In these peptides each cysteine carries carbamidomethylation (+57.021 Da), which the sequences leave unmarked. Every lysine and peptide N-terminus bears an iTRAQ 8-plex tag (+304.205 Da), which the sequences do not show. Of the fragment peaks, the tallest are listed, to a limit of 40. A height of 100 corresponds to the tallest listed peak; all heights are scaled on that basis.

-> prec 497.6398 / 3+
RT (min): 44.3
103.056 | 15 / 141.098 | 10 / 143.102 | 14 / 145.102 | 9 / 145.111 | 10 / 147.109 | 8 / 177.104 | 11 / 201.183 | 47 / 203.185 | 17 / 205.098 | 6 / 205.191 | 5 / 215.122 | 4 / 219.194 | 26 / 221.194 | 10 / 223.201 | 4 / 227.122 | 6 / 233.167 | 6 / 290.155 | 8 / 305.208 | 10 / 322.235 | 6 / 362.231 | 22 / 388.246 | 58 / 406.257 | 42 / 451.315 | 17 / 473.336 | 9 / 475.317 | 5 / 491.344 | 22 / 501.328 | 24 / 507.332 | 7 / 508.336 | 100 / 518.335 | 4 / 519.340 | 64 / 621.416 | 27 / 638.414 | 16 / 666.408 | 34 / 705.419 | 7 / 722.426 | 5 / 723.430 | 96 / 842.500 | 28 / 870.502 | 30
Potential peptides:
1. TLFGFLGK, 99%
Mods: only the fixed ones
Theoretical neutral mass: 1489.9118 Da
Bond coverage: 7 of 7
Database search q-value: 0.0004
Neutral mass: 1489.898 Da
Order not shown by the fragments: none
Explained peaks: {"int FG": 205.098, "cleaved tag": 305.208, "b1": 406.257, "y1": 451.315, "a2": 491.344, "b2-H2O": 501.328, "y2": 508.336, "b2": 519.340, "y3": 621.416, "a3": 638.414, "b3": 666.408, "b4-H2O": 705.419, "b4": 723.430, "a5": 842.500, "b5": 870.502}

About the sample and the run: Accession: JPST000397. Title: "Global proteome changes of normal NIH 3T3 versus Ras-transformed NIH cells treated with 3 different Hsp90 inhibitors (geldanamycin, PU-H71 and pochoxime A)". Source organism: Mus musculus. Recorded for this sample: material: cultured fibroblast cells; time: 24 h treatment; medium: DMEM with 10% fetal bovine serum; mixed in run: normal NIH-3T3 and Ras-transformed NIH-3T3 cells treated with vehicle (DMSO), geldanamycin, PU-H71 or pochoxime A. Cleaved with trypsin. The experiment used TripleTOF 5600 as its mass spectrometer.